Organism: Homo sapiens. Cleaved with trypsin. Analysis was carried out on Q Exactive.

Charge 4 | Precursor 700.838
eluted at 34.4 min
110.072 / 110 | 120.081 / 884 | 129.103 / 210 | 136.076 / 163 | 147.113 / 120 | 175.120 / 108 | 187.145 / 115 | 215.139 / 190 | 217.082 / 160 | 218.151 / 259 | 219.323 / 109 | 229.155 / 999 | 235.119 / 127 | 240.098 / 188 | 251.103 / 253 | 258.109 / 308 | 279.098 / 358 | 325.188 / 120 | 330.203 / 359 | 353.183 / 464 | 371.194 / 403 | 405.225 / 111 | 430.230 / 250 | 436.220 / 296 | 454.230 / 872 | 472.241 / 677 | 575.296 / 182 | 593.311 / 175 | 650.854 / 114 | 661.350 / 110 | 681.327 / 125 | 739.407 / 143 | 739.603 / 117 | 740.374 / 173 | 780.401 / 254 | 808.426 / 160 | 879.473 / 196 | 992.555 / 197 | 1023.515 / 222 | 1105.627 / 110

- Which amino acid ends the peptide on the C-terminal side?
  Lysine, i.e. K.

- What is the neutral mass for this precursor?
  Using (m/z − 1.00728) × 4, the mass is 2799.323 Da.

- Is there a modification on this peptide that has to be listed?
  Yes, record oxidation on M14.

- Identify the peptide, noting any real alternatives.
  PHGISTFTDEDNAM(ox)YLLVVNHPDAK
Estimated confidence: confident

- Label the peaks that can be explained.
  imm H: 110.072
imm F: 120.081
y1-H2O: 129.103
imm Y: 136.076
y1: 147.113
y2: 218.151
b2: 235.119
b4: 405.225
y4: 430.230
b6-H2O: 575.296
b6: 593.311
y6: 681.327
b7: 740.374
y7: 780.401
y8: 879.473
y9: 992.555

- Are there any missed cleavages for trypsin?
  None present.

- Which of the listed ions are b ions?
  b2, b4, b6 and b7.

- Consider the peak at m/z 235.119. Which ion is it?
  The identity of the m/z 235.119 peak is b2: the first 2 residues (PH), charge 1+.

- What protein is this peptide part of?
  Serum paraoxonase/arylesterase 1 (PON1, P27169), residues 114 to 138.